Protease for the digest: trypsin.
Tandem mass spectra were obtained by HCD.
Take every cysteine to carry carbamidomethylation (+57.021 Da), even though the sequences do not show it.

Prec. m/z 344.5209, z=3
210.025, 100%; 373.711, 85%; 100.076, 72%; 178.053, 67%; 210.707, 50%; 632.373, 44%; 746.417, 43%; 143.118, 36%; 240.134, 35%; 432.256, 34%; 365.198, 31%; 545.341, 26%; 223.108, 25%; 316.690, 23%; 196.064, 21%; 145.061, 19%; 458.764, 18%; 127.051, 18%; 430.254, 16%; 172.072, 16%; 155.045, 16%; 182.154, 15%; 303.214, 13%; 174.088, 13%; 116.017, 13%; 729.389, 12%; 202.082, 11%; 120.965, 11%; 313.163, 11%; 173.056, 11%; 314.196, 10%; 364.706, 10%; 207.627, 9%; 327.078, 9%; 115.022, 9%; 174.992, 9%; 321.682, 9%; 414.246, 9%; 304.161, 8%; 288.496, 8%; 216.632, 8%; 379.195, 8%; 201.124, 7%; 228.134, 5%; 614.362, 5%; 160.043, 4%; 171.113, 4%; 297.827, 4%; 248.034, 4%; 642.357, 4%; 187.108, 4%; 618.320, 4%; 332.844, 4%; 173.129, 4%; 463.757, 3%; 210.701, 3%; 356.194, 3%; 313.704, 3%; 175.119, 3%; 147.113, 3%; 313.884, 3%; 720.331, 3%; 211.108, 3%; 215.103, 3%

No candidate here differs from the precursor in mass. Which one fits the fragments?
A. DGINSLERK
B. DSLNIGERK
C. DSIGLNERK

Candidate A.

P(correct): 99%
Marked peaks: 373.711: y6 2+, 632.373: y5, 746.417: y6, 432.256: y3, 365.198: y6-NH3 2+, 545.341: y4, 316.690: y5 2+, 145.061: a2, 458.764: y8 2+, 430.254: y7 2+, 155.045: b2-H2O, 303.214: y2, 729.389: y6-NH3, 173.056: b2, 364.706: y6-H2O 2+, 207.627: y3-H2O 2+, 414.246: y3-H2O, 216.632: y3 2+, 614.362: y5-H2O, 147.113: y1